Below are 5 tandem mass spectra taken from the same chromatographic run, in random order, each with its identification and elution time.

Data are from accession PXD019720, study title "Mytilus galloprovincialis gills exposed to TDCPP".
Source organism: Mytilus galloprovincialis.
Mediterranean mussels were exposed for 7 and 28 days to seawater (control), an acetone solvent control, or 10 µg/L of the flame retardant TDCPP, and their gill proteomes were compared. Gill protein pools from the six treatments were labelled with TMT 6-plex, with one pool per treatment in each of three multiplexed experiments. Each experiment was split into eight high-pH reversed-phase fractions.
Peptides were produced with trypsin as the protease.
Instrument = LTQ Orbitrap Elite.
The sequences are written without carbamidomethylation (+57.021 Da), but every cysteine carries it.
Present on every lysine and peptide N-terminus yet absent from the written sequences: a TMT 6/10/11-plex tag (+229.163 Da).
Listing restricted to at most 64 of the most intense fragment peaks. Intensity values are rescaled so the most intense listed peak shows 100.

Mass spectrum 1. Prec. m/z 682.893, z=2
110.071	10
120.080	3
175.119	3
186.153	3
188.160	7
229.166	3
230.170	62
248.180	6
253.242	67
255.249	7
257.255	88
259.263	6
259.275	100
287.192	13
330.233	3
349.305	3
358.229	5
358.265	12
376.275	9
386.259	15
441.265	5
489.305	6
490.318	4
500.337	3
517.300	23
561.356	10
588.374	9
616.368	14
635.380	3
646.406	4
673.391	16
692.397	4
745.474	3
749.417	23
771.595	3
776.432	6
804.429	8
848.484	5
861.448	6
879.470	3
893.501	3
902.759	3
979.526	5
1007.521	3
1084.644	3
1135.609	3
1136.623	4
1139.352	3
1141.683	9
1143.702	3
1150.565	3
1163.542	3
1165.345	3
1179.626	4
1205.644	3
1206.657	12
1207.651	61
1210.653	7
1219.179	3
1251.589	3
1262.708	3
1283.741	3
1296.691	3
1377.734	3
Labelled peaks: {"230.170": "cleaved tag", "287.192": "b1", "358.265": "a2", "376.275": "y1", "386.259": "b2", "489.305": "a3", "517.300": "b3", "561.356": "y3", "588.374": "a4", "616.368": "b4", "673.391": "b5", "692.397": "y4", "749.417": "y5", "776.432": "a6", "804.429": "b6", "848.484": "y6", "861.448": "b7", "979.526": "y7"}
Putative peptide: GVMVGMGQK
Estimated confidence: 99%
Elution time: 99.9 minutes

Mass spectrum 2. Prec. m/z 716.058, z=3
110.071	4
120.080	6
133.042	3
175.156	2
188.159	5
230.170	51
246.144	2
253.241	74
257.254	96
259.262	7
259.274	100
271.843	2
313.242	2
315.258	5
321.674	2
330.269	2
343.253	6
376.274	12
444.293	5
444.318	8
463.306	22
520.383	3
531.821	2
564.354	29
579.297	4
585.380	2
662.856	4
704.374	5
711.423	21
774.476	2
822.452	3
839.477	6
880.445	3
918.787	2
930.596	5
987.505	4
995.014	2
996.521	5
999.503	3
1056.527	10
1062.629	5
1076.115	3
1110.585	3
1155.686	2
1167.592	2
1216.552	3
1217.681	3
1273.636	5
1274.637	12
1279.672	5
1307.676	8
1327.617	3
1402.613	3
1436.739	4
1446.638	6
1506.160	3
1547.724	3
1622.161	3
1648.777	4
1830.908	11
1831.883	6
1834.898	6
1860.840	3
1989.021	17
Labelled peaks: {"120.080": "immonium F", "133.042": "immonium C(cam)", "230.170": "cleaved tag", "315.258": "a1", "343.253": "b1", "376.274": "y1", "463.306": "y2", "564.354": "y3", "711.423": "y4", "822.452": "y5-17", "839.477": "y5", "930.596": "b4", "999.503": "y6", "1056.527": "y7", "1216.552": "y8", "1307.676": "b7", "1446.638": "y10"}
Putative peptide: LKTECGCQFTSK
Estimated confidence: 99%
Elution time: 88.8 minutes

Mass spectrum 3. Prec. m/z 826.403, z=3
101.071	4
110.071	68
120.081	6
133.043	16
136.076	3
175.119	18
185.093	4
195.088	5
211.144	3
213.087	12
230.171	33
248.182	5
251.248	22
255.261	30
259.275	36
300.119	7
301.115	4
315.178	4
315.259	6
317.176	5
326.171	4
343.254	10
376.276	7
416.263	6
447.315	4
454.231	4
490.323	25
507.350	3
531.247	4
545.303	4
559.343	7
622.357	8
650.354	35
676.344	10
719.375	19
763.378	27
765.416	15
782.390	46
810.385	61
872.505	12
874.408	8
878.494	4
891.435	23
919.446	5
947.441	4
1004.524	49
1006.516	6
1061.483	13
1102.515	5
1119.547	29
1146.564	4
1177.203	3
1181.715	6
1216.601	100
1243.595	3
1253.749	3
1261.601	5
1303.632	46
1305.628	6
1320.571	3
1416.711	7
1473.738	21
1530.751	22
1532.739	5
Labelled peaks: {"101.071": "immonium Q", "110.071": "immonium H", "120.081": "immonium F", "133.043": "immonium C(cam)", "175.119": "y1", "185.093": "SP internal", "195.088": "HG internal", "213.087": "PD internal", "230.171": "cleaved tag", "300.119": "SPD internal", "315.259": "a1", "326.171": "PDL internal", "343.254": "b1", "416.263": "y3", "454.231": "PDLQ internal", "490.323": "b2", "531.247": "b7^2+", "545.303": "y4", "622.357": "a3", "650.354": "b3", "676.344": "y5", "763.378": "y6", "782.390": "a4", "810.385": "b4", "874.408": "y7-17", "891.435": "y7", "919.446": "a5", "947.441": "b5", "1004.524": "y8", "1061.483": "b7", "1102.515": "y9-17", "1119.547": "y9", "1216.601": "y10", "1243.595": "b9-18", "1261.601": "b9", "1303.632": "y11", "1416.711": "y12", "1473.738": "y13", "1530.751": "y14"}
Putative peptide: IFCCHGGLSPDLQSMEQIR
Estimated confidence: 99%
Elution time: 148.4 minutes

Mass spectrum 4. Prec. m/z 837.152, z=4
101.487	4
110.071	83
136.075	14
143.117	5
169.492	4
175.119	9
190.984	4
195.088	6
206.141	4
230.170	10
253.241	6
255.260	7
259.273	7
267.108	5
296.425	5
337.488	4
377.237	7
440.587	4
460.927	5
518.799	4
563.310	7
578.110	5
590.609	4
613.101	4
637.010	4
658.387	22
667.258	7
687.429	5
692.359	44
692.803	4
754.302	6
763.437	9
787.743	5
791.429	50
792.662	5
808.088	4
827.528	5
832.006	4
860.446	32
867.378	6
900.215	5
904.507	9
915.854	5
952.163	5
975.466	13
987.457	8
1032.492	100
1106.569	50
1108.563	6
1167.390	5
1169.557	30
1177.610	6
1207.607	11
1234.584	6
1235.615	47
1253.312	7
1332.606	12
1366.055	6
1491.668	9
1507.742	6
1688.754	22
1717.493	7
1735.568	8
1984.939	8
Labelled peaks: {"110.071": "immonium H", "136.075": "immonium Y", "175.119": "y1", "195.088": "HG internal", "230.170": "cleaved tag", "267.108": "EH internal", "377.237": "b1", "563.310": "b2", "658.387": "y5", "692.359": "b3", "791.429": "b4", "860.446": "y7", "904.507": "b5", "975.466": "y8", "987.457": "y18^2+", "1032.492": "y9", "1106.569": "b7", "1169.557": "y10", "1234.584": "b20-18^2+", "1235.615": "b8", "1332.606": "y11", "1688.754": "y15"}
Putative peptide: FWEVISDEHGIDPTGTYHGDSDLQLER
Estimated confidence: 99%
Elution time: 169.4 minutes

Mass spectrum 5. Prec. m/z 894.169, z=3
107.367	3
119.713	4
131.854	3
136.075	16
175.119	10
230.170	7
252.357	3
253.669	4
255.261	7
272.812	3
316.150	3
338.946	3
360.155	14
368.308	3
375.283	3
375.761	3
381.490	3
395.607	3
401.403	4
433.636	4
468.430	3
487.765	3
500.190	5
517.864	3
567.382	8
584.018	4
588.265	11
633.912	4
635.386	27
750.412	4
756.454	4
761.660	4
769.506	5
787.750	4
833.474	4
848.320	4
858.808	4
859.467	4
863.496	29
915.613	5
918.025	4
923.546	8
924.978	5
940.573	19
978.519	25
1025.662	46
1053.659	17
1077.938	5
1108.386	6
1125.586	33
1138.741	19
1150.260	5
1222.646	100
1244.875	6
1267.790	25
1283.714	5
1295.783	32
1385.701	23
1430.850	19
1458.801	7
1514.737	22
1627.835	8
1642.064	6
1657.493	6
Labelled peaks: {"136.075": "immonium Y", "175.119": "y1", "230.170": "cleaved tag", "316.150": "LDS internal", "360.155": "PFD internal", "567.382": "b3-17", "588.265": "PFDLD internal", "635.386": "y5", "750.412": "y6", "863.496": "y7", "923.546": "b7-17", "940.573": "b7", "978.519": "y8", "1025.662": "a8", "1053.659": "b8", "1125.586": "y9", "1222.646": "y10", "1267.790": "a10", "1295.783": "b10", "1385.701": "y11", "1514.737": "y12", "1627.835": "y13"}
Putative peptide: VRVPTTGIIEYPFDLDSIIFR
Estimated confidence: 99%
Elution time: 219.2 minutes